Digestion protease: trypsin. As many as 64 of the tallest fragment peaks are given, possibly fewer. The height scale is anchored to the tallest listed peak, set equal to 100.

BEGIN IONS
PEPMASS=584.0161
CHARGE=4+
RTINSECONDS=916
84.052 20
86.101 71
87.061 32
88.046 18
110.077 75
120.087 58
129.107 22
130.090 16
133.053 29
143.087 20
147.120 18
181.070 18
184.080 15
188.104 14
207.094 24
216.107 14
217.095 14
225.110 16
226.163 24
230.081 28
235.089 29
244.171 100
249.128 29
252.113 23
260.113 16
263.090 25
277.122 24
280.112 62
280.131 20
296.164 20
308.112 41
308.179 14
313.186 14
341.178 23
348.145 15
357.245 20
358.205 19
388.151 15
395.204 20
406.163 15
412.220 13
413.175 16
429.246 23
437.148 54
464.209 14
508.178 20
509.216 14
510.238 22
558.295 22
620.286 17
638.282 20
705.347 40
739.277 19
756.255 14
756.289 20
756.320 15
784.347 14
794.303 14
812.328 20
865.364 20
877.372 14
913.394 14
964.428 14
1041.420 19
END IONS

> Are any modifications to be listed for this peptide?
Yes, it bears carbamidomethylation on C15.

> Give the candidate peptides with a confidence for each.
NTDGIHSSTNNDIVC(+57.02)FEANPK
ID confidence: 0.95

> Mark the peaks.
y1-NH3: 130.090
a2: 188.104
y2: 244.171
y3-NH3: 341.178
y3: 358.205
b4: 388.151
internal GIHS: 395.204
y4-NH3: 412.220
internal HSST: 413.175
y4: 429.246
internal C(+57.02)FE: 437.148
internal C(+57.02)FEA: 508.178
y5: 558.295
b6-H2O: 620.286
b6: 638.282
y6: 705.347
a8: 784.347
b8: 812.328
y7: 865.364
b9: 913.394
y8: 964.428

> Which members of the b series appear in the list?
b4, b6, b8 and b9.